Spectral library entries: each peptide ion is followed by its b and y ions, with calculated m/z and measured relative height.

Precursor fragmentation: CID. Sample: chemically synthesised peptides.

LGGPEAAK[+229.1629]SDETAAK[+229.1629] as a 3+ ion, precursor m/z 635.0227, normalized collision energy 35
228.134 2 b3
310.202 1 y4^2
374.724 1 y5^2
376.276 28 y1
432.237 2 y6^2
447.313 64 y2
454.230 6 b5
475.753 2 y7^2
477.285 18 b8^2
518.350 46 y3
520.801 14 b9^2
525.267 12 b6
578.314 100 b10^2
596.304 13 b7
619.398 54 y4
642.835 3 b11^2
654.382 51 y8^2
689.901 85 y9^2
693.359 24 b12^2
725.419 38 y10^2
728.878 35 b13^2
748.440 31 y5
764.396 16 b14^2
789.941 3 y11^2
838.467 5 y12^2
863.467 13 y6
866.978 5 y13^2
895.488 2 y14^2
950.499 20 y7
953.562 2 b8
1040.594 1 b9

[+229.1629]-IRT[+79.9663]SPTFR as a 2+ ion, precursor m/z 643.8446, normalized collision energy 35
304.164 6 y5^2
322.187 19 y2
343.254 14 b1
423.235 7 y3
432.731 4 b5^2
472.721 9 y7^2
483.255 5 b6^2
499.355 25 b2
520.288 93 y4
556.789 27 b7^2
607.320 100 y5
680.369 2 b3
767.401 9 b4
788.334 7 y6
864.454 5 b5
944.435 12 y7
965.502 3 b6
1112.570 32 b7

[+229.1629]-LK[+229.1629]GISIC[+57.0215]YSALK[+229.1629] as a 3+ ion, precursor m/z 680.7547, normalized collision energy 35
343.254 21 b1
376.276 93 y1
379.270 7 b3^2
435.812 29 b4^2
479.328 64 b5^2
489.360 50 y2
535.871 43 b6^2
560.397 43 y3
585.823 14 y8^2
615.886 64 b7^2
647.429 100 y4
670.876 14 y10^2
697.418 50 b8^2
740.934 50 b9^2
757.534 36 b3
776.452 64 b10^2
810.492 36 y5
832.994 36 b11^2
849.505 14 y11^2
870.618 14 b4
957.650 14 b5
970.523 29 y6
1083.607 7 y7
1170.639 14 y8

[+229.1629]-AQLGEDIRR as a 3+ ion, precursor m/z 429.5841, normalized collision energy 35
166.114 1 y2^2
175.119 19 y1
222.656 100 y3^2
280.169 13 y4^2
301.207 8 b1
331.220 2 y2
344.690 2 y5^2
373.201 2 y6^2
444.304 2 y3
542.350 14 b3
556.817 15 b8^2
559.331 3 y4
599.371 5 b4
728.414 10 b5
745.395 1 y6
843.441 47 b6

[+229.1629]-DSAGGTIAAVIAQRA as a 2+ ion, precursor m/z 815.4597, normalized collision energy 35
246.156 1 y2
345.197 56 b1
374.215 8 y3
400.243 3 y8^2
432.229 40 b2
445.252 23 y4
503.266 34 b3
507.309 1 y10^2
558.336 32 y5
560.288 26 b4
617.309 25 b5
657.404 26 y6
718.357 63 b6
728.441 41 y7
770.936 58 b14^2
799.478 41 y8
831.441 45 b7
902.478 62 b8
912.562 38 y9
973.515 90 b9
1013.610 22 y10
1070.632 32 y11
1072.584 88 b10
1127.653 90 y12
1185.668 47 b11
1198.690 45 y13
1256.705 21 b12
1285.722 100 y14
1384.763 10 b13

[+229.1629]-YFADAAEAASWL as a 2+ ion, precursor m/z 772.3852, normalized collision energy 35
318.181 30 y2
405.213 30 y3
476.250 10 y4
547.287 20 y5
676.330 20 y6
868.440 20 b6
997.483 30 b7
1068.520 30 b8
1139.557 100 b9
1226.589 80 b10

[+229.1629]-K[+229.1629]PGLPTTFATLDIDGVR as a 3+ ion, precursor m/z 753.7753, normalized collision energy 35
280.164 8 y5^2
294.218 6 b1^2
331.209 48 y3
337.677 1 y6^2
342.744 2 b2^2
371.255 16 b3^2
427.797 36 b4^2
446.236 4 y4
476.323 3 b5^2
480.261 3 y9^2
526.847 19 b6^2
559.320 58 y5
577.371 43 b7^2
587.428 50 b1
604.320 1 y11^2
650.905 46 b8^2
654.843 2 y12^2
674.347 24 y6
684.481 9 b2
686.424 71 b9^2
703.370 8 y13^2
736.948 29 b10^2
741.502 14 b3
787.431 18 y7
788.422 8 y15^2
793.490 9 b11^2
836.949 12 y16^2
851.003 100 b12^2
854.586 39 b4
888.479 37 y8
907.545 6 b13^2
951.639 3 b5
959.516 40 y9
965.059 80 b14^2
993.569 5 b15^2
1043.103 8 b16^2
1052.687 33 b6
1106.584 22 y10
1153.734 3 b7
1207.632 13 y11
1300.803 2 b8
1308.679 5 y12
1371.840 2 b9
1405.732 22 y13
1672.891 6 y16

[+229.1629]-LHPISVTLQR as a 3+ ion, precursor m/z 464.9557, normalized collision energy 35
175.119 2 y1
240.660 3 b2^2
289.187 11 b3^2
303.178 3 y2
343.254 8 b1
345.729 48 b4^2
389.245 17 b5^2
416.262 8 y3
438.779 3 b6^2
457.277 68 y8^2
480.313 89 b2
489.303 5 b7^2
517.309 19 y4
609.874 3 b9^2
616.378 11 y5
703.410 100 y6
816.494 3 y7

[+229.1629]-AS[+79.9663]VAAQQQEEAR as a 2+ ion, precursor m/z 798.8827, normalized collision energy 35
246.156 19 y2
301.207 28 b1
375.199 15 y3
444.712 1 y7^2
468.206 23 b2
480.231 1 y8^2
504.241 14 y4
515.749 3 y9^2
565.283 3 y10^2
567.274 11 b3
632.300 18 y5
638.311 48 b4
648.783 7 y11^2
709.348 42 b5
760.358 40 y6
837.407 20 b6
888.417 43 y7
959.454 68 y8
965.465 11 b7
1030.491 100 y9
1093.524 15 b8
1129.560 83 y10
1222.567 15 b9
1296.558 9 y11
1351.609 26 b10
1422.646 16 b11

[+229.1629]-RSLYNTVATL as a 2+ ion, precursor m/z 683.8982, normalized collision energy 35
233.150 4 y2
386.271 2 b1
432.250 6 b5^2
473.303 7 b2
482.774 31 b6^2
532.309 40 b7^2
567.827 100 b8^2
586.387 3 b3
618.346 81 y6
749.451 4 b4
863.494 4 b5
964.541 7 b6
1063.610 14 b7
1134.647 16 b8

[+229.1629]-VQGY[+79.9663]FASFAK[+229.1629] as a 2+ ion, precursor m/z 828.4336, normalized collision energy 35
329.239 53 b1
376.276 74 y1
376.729 6 y5^2
447.313 70 y2
457.297 80 b2
514.319 17 b3
571.778 1 y7^2
594.381 59 y3
600.289 1 y8^2
664.318 8 y9^2
681.413 60 y4
752.450 42 y5
757.348 28 b4
899.519 29 y6
904.417 34 b5
975.454 49 b6
1062.486 10 b7
1142.548 14 y7
1199.570 100 y8
1209.554 19 b8
1280.591 68 b9
1327.629 1 y9